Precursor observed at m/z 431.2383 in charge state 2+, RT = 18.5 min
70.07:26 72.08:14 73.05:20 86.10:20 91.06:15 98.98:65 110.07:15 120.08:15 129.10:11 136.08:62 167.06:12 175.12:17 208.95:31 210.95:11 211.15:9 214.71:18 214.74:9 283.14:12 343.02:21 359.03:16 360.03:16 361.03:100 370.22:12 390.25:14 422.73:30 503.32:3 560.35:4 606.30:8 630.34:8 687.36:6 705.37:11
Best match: RVNPYGR (prob. 0.99)
PTMs: none | Chemical formula: C37H60N14O10 | Precursor error: +0.4 ppm | Cleavages seen: 5 of 6 | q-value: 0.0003 | Observed mass: 860.462 Da
Fragment matches: {"imm(Y)": 136.08, "parent-NH3++": 422.73, "imm(P)": 70.07, "y1": 175.12, "imm(V)": 72.08, "b3": 370.22, "y6": 705.37, "y5": 606.30, "b5": 630.34, "b6": 687.36}

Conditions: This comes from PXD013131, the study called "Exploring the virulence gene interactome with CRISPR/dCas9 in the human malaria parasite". In terms of species, the sample is from Plasmodium falciparum 3D7. Digestion of the proteins employed trypsin. Instrument used: Q Exactive HF-X. Fragmentation used: HCD.